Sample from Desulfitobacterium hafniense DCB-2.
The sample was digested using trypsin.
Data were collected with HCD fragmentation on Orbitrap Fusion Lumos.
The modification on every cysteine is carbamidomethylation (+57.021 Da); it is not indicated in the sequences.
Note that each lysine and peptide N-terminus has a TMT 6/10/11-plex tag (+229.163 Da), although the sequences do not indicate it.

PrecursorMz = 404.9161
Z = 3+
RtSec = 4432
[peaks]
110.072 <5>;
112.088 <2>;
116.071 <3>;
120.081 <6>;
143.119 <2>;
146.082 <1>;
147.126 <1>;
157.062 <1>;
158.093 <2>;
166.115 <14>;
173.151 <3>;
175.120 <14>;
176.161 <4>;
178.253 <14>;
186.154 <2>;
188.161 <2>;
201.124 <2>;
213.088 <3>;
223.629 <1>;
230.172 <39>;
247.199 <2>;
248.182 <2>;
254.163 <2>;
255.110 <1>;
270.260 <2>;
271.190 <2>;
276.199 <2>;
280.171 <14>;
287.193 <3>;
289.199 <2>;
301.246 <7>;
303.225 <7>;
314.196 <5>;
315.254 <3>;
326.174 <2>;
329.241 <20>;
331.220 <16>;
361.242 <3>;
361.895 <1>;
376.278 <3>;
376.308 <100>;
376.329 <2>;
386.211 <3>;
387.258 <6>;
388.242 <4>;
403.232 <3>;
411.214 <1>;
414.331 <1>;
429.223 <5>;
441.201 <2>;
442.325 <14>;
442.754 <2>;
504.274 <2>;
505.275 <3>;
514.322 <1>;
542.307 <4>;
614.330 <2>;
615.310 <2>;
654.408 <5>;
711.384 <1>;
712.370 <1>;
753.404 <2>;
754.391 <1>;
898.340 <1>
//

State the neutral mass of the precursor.
The m/z less the proton mass (1.00728), all multiplied by 3, is 1211.726 Da.

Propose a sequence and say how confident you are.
{"VLPDLDRR": "99%"}

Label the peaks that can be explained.
112.088,immonium R-NH3
158.093,y1-NH3
166.115,y2²⁺
175.120,y1
223.629,y3²⁺
230.172,tag ion
280.171,y4²⁺
301.246,a1
314.196,y2-NH3
326.174,internal-LPD
329.241,b1
331.220,y2
386.211,y6²⁺
414.331,a2
429.223,y3-NH3
441.201,internal-PDLD
442.325,b2
442.754,y7²⁺
542.307,y4-NH3
654.408,b4
753.404,y6-H2O
754.391,y6-NH3

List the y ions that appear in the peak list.
y1, y2, y3, y4, y6 and y7.